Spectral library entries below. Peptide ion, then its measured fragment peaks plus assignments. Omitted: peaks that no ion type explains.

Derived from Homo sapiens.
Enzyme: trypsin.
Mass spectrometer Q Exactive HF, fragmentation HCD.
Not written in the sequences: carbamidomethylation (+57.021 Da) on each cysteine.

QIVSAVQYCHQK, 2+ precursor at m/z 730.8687
101.071=7 = a1
110.072=5 = immonium H
130.087=2 = y1-NH3
147.112=6 = y1
187.108=4 = internal VS
214.155=100 = a2
224.139=28 = b2-H2O
225.122=7 = b2-NH3
228.134=4 = internal VQ
242.150=47 = b2
257.162=5 = y2-H2O
258.144=14 = y2-NH3
266.125=6 = internal HQ
275.171=10 = y2
323.208=16 = b3-H2O
324.191=16 = b3-NH3
341.218=11 = b3
410.239=6 = b4-H2O
411.225=7 = b4-NH3
412.230=25 = y3
481.279=7 = b5-H2O
482.263=9 = b5-NH3
517.247=5 = y8 2+
560.764=10 = y9 2+
572.261=17 = y4
580.347=4 = b6-H2O
581.335=4 = b6-NH3
589.218=4 = internal QYCH
610.301=7 = y10 2+
721.863=32 = precursor-H2O 2+
735.323=23 = y5
846.356=15 = y6-NH3
863.383=29 = y6
945.423=2 = y7-NH3
962.452=29 = y7
1031.496=2 = b9-H2O
1032.487=5 = b9-NH3
1033.485=18 = y8
1103.490=4 = y9-NH3
1120.520=58 = y9
1219.587=57 = y10
ID confidence: 99%

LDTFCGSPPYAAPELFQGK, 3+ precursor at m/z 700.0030
147.112=2 = y1
199.108=13 = internal PE-CO
201.123=2 = a2
204.133=11 = y2
227.102=22 = internal PE
229.118=8 = b2
233.128=8 = internal PY-CO
261.122=4 = internal PY
276.134=5 = internal FQ
305.090=2 = internal CGS
312.154=4 = b3-H2O
314.181=8 = y3-H2O
315.165=9 = y3-NH3
332.195=14 = y3
340.186=15 = internal PEL
358.177=8 = internal PPY
409.723=62 = y7 2+
429.212=15 = internal PPYA
445.239=2 = y8 2+
479.261=23 = y4
487.253=6 = internal PELF
500.250=13 = internal PPYAA
518.260=6 = internal ELFQ
592.344=27 = y5
615.316=7 = internal PELFQ
659.345=15 = y12 2+
703.378=2 = y6-H2O
721.385=20 = y6
763.306=30 = b7-H2O
781.318=21 = b7
800.429=4 = y7-H2O
801.419=4 = y7-NH3
818.440=100 = y7
860.355=9 = b8-H2O
878.369=17 = b8
889.479=15 = y8
960.512=17 = y9
975.423=4 = b9
1123.569=6 = y10
1138.486=12 = b10
1209.519=6 = b11
1220.632=8 = y11
ID confidence: 99%

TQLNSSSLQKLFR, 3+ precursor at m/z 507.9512
174.089=13 = internal NS-CO
175.119=24 = y1
183.114=14 = internal SL-H2O
200.141=8 = internal LN-CO
201.124=7 = internal SL
202.084=14 = internal NS
202.119=6 = a2
212.104=14 = b2-H2O
213.088=6 = b2-NH3
228.134=27 = internal LN
230.114=100 = b2
322.187=27 = y2
435.270=35 = y3
446.274=15 = y7 2+
489.788=23 = y8 2+
533.310=40 = y9 2+
563.367=40 = y4
581.814=25 = y10-NH3 2+
590.331=51 = y10 2+
646.873=39 = y11 2+
674.398=6 = y5-NH3
691.426=45 = y5
702.393=16 = y12-NH3 2+
804.513=21 = y6
891.542=41 = y7
978.575=34 = y8
1065.608=48 = y9
1179.645=13 = y10
ID confidence: 99%